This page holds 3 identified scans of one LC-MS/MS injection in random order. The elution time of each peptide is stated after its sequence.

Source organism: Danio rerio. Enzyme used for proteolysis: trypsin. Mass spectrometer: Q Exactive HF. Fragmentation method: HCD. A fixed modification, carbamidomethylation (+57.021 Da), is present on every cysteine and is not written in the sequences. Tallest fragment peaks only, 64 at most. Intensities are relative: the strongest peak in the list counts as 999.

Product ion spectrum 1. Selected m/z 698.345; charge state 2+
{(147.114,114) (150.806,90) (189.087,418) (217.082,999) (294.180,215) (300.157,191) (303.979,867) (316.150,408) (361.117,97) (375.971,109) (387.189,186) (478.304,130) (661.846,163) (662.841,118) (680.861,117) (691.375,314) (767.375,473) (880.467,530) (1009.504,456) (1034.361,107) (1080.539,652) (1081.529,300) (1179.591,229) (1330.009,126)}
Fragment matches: [(147.114, "y1 +K"), (294.180, "y2 +F"), (478.304, "y4 +AI"), (767.375, "y6 +CQ[+0.9840]"), (880.467, "y7 +I"), (1009.504, "y8 +E"), (1080.539, "y9 +A"), (217.082, "b2 +SE"), (316.150, "b3 +V"), (387.189, "b4 +A"), (189.087, "a2"), (300.157, "EVA internal"), (361.117, "CQ[+0.9840]A internal")]
Peptide: SEVAEICQ[+0.9840]AIFK (99%)
Retention time: 92.6 min

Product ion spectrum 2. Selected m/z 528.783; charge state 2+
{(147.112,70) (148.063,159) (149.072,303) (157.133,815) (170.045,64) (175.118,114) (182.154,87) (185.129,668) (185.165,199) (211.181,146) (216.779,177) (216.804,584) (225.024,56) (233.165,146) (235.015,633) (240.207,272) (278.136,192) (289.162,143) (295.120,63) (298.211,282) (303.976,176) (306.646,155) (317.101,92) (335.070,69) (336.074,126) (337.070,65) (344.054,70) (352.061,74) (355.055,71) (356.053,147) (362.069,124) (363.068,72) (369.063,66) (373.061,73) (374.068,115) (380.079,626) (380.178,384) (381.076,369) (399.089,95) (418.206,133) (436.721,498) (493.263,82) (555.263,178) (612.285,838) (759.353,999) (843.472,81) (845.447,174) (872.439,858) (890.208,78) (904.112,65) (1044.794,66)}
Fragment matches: [(175.118, "y1 +R"), (289.162, "y2 +N"), (418.206, "y3 +E"), (555.263, "y4 +H"), (278.136, "y4++"), (612.285, "y5 +G"), (306.646, "y5++"), (759.353, "y6 +F"), (380.178, "y6++"), (872.439, "y7 +L"), (436.721, "y7++"), (493.263, "y8++ +I"), (185.129, "b2 +AI"), (298.211, "b3 +L"), (157.133, "a2")]
Peptide: AILFGHENR (99%)
Retention time: 47.4 min

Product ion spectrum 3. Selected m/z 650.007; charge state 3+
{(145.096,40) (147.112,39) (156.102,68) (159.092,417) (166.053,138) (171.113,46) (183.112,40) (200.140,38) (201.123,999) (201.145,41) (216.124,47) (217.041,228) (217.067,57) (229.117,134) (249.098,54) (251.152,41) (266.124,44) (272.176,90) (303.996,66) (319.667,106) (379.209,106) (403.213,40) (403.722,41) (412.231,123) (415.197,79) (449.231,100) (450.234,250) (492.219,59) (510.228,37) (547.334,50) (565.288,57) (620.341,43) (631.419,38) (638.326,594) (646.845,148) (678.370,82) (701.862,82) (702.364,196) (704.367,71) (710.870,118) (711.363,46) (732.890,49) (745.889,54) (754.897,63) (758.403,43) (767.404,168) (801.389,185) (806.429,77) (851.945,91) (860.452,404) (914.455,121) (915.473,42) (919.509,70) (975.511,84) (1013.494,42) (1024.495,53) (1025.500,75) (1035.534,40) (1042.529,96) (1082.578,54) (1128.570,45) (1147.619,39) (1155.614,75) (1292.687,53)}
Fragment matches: [(147.112, "y1 +K"), (412.231, "y4 +AGH"), (638.326, "y6 +PE"), (319.667, "y6++"), (801.389, "y7 +Y"), (1042.529, "y9 +QL"), (1155.614, "y10 +I"), (1292.687, "y11 +H"), (646.845, "y11++"), (710.870, "y12++ +Q"), (767.404, "y13++ +I"), (860.452, "y14++ +W"), (229.117, "b2 +DI"), (415.197, "b3 +W"), (1147.619, "b9"), (704.367, "b11++ +YP"), (449.231, "y8-NH3++"), (1025.500, "y9-NH3"), (701.862, "y12-H2O++"), (702.364, "y12-NH3++"), (758.403, "y13-H2O++"), (851.945, "y14-NH3++"), (201.123, "a2"), (251.152, "HI internal"), (266.124, "QH internal"), (379.209, "IQH internal"), (492.219, "PEAGH internal"), (565.288, "WIQH internal"), (159.092, "imm(W)")]
Peptide: DIWIQHIQLYPEAGHK (99%)
Retention time: 84.9 min